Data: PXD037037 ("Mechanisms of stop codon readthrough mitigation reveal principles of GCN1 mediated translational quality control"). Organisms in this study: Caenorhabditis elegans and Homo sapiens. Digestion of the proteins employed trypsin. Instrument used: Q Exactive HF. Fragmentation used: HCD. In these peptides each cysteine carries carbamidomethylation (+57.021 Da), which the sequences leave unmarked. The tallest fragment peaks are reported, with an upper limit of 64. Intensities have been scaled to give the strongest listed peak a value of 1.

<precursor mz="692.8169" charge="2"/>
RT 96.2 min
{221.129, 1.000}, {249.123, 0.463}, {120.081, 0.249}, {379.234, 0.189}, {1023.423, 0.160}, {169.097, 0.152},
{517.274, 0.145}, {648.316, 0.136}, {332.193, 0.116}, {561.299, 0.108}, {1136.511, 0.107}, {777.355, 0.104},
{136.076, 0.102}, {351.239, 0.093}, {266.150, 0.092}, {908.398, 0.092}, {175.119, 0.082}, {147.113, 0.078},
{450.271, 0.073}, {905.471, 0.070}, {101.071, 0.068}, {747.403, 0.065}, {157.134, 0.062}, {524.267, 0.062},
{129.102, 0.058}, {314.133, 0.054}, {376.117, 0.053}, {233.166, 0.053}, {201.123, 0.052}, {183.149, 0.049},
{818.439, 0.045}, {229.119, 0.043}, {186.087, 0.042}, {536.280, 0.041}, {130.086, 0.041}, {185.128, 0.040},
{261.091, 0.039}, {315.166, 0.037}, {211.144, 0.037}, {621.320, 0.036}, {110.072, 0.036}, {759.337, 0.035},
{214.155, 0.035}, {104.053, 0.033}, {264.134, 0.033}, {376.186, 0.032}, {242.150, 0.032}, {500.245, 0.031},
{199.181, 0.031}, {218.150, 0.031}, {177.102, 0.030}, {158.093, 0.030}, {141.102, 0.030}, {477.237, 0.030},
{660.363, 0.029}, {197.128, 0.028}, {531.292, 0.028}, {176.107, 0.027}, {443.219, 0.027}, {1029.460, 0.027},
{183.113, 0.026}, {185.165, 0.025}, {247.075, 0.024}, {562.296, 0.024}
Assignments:
| m/z | ion |
|---|---|
| 147.113 | y1 |
| 218.150 | y2 |
| 332.193 | y3 |
| 517.274 | y5 |
| 648.316 | y6 |
| 777.355 | y7 |
| 908.398 | y8 |
| 1023.423 | y9 |
| 1136.511 | y10 |
| 249.123 | b2 |
| 477.237 | b4 |
| 129.102 | y1-H2O |
| 130.086 | y1-NH3 |
| 201.123 | y2-NH3 |
| 315.166 | y3-NH3 |
| 500.245 | y5-NH3 |
| 221.129 | a2 |
| 158.093 | int(GQ-CO) |
| 186.087 | int(GQ) |
| 229.119 | int(ID) |
| 247.075 | int(DM) |
| 261.091 | int(ME) |
| 376.117 | int(DME) |
| 376.186 | int(FID) |
| 101.071 | immonium Q |
| 104.053 | immonium M |
| 120.081 | immonium F |
Candidate: TFIDMEMGQNAK
Posterior probability: 0.99
PTMs: none; Chemical formula: C58H93N15O20S2; Monoisotopic mass: 1383.6163 Da; Cleavages seen: 9 of 11; Protein: Probable glycerol-3-phosphate dehydrogenase, mitochondrial (gpdh-3, P90795); Location: 599-610; Taxon: Caenorhabditis elegans; Precursor neutral mass: 1383.619 Da